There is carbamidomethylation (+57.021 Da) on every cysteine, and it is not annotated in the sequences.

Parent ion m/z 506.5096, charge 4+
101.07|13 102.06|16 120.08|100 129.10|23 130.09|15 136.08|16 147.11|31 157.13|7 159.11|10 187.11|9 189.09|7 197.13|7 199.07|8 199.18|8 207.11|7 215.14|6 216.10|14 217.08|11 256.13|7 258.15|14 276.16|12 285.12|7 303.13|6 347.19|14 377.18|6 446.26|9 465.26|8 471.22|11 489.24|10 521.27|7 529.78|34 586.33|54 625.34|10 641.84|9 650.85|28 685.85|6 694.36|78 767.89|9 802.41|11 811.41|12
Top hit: VSSQSFSEIERQAQVAEK
Confidence: 0.99
Modifications: none
Monoisotopic mass: 2022.0018 Da
From protein: ADP-ribosylation factor GTPase-activating protein 2 (ARFGAP2, Q8N6H7)
Location: 236-253
Species: Homo sapiens
Residues whose order the peaks leave open: V1-S2, S3-Q4, R11-Q14
Ion assignments:
101.07	immonium Q
102.06	immonium E
120.08	immonium F
129.10	y1-H2O
130.09	y1-NH3
147.11	y1
159.11	a2
187.11	b2
189.09	int. SE-CO
199.07	int. SE-H2O
216.10	int. SQ
217.08	int. SE
256.13	b3-H2O
258.15	y2-H2O
276.16	y2
285.12	int. SSQ-H2O
303.13	int. SSQ
347.19	y3
446.26	y4
465.26	y8^2
471.22	b5-H2O
489.24	b5
521.27	y9-NH3^2
529.78	y9^2
586.33	y10^2
641.84	y11-H2O^2
650.85	y11^2
685.85	y12-NH3^2
694.36	y12^2
767.89	y13^2
802.41	y14-H2O^2
811.41	y14^2

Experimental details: Sample source (organism): Homo sapiens. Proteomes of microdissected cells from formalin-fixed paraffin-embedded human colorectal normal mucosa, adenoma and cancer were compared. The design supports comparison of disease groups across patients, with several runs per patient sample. Sample conditions: material: colorectal tissue, microdissected cells (FFPE); clinical group: adenoma. Proteins were proteolysed with trypsin. The fragments were produced by HCD.